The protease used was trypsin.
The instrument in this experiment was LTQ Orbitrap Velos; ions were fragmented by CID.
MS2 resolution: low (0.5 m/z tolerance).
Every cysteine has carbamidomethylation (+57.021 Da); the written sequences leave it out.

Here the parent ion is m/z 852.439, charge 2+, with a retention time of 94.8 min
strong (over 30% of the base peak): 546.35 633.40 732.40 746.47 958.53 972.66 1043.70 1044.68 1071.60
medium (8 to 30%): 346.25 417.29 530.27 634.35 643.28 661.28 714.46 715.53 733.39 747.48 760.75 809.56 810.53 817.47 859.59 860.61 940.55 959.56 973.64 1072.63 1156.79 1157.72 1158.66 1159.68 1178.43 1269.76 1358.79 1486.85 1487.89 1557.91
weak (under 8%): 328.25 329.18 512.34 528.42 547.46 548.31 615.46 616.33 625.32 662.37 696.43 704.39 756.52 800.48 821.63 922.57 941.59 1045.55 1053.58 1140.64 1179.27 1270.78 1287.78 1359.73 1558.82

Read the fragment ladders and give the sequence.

Since the precursor at m/z 852.439 has charge 2+, its neutral mass is 1702.863 Da.

We read the y series from the C-terminus, starting from water plus a proton (19.018):
y ion 346.25: +327.23 = a gap, left open
y ion 417.29: +71.04 = A
y ion 546.35: +129.06 = E
y ion 633.40: +87.05 = S
y ion 746.47: +113.07 = L/I
y ion 859.59: +113.12 = L/I
y ion 972.66: +113.07 = L/I
y ion 1043.70: +71.04 = A
y ion 1156.79: +113.09 = L/I
The whole peptide (MH+) lies 547.08 above the last y ion, matching a gap, left open

b series | from N-terminus | start H+ (1.007):
b ion 661.28: +660.27 = a gap, left open
b ion 732.40: +71.12 = A
b ion 958.53: +226.13 = a gap that could be E + P, or L/I + L/I
b ion 1071.60: +113.07 = L/I
b ion 1158.66: +87.06 = S
b ion 1287.78: +129.12 = E
b ion 1358.79: +71.01 = A
b ion 1486.85: +128.06 = K/Q
b ion 1557.91: +71.06 = A
From the last b ion to the whole peptide (MH+, less water): 127.95 = K/Q

Reading, N- to C-terminus: [547.08]LALLLSEA(K/Q)A(K/Q) (unresolved stretches are given as masses). Each L may be isoleucine.

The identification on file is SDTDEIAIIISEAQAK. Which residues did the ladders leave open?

Gap 547.08 -> SDTDE (547.176)
Its calculated mass is 1702.863 Da, and the precursor gives 1702.863.

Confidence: near certain
Fragment assignments:
328.25 → y3-H2O
346.25 → y3
417.29 → y4
528.42 → y5-H2O
530.27 → b5-H2O
546.35 → y5
547.46 → y5 isotope
615.46 → y6-H2O
633.40 → y6
634.35 → y6 isotope
643.28 → b6-H2O
661.28 → b6
662.37 → b6 isotope
704.39 → a7
714.46 → b7-H2O
715.53 → b7-H2O isotope
732.40 → b7
733.39 → b7 isotope
746.47 → y7
747.48 → y7 isotope
817.47 → a8
859.59 → y8
860.61 → y8 isotope
940.55 → b9-H2O
941.59 → b9-H2O isotope
958.53 → b9
959.56 → b9 isotope
972.66 → y9
973.64 → y9 isotope
1043.70 → y10
1044.68 → y10 isotope
1053.58 → b10-H2O
1071.60 → b10
1072.63 → b10 isotope
1140.64 → b11-H2O
1156.79 → y11
1157.72 → y11 isotope
1158.66 → b11
1159.68 → b11 isotope
1269.76 → b12-H2O
1270.78 → b12-H2O isotope
1287.78 → b12
1358.79 → b13
1359.73 → b13 isotope
1486.85 → b14
1487.89 → b14 isotope
1557.91 → b15
1558.82 → b15 isotope